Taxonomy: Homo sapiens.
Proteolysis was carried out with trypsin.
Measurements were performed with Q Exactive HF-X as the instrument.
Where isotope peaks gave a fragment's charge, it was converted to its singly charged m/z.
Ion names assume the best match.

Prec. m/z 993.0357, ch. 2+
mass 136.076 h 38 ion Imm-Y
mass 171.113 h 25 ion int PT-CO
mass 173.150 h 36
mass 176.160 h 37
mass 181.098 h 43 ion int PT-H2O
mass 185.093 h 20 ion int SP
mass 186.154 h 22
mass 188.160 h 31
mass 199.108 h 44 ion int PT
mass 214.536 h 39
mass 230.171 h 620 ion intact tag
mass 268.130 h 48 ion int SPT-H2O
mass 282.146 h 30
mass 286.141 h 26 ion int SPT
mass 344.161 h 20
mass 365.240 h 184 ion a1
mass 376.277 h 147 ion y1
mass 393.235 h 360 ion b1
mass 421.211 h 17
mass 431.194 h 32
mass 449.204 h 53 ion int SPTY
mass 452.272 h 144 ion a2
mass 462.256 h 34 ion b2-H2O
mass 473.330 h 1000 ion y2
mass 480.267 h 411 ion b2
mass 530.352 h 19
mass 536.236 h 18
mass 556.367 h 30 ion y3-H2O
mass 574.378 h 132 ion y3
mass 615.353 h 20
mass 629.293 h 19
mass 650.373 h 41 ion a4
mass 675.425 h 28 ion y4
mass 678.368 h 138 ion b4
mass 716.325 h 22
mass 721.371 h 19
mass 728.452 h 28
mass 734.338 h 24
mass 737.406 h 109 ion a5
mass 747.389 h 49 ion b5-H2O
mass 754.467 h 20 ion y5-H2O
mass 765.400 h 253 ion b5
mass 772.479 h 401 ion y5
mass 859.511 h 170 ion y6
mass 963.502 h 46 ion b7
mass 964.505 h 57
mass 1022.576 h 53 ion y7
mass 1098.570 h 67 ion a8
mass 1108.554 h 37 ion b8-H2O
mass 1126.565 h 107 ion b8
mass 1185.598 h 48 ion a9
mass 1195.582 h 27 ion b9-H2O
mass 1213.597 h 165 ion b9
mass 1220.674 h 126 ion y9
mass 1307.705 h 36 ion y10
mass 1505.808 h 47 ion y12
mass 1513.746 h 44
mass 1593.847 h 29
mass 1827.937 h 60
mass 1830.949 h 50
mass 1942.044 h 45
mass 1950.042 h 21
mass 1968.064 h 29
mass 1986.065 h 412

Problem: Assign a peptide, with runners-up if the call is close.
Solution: (+229.16)-YSPTSPTYSPTTPK(+229.16) (very strong)

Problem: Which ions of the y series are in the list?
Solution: y1, y2, y3, y4, y5, y6, y7, y9, y10 and y12.

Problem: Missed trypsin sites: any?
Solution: No missed sites.

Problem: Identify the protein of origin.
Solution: DNA-directed RNA polymerase II subunit RPB1 (POLR2A, P24928), residues 1874 to 1887.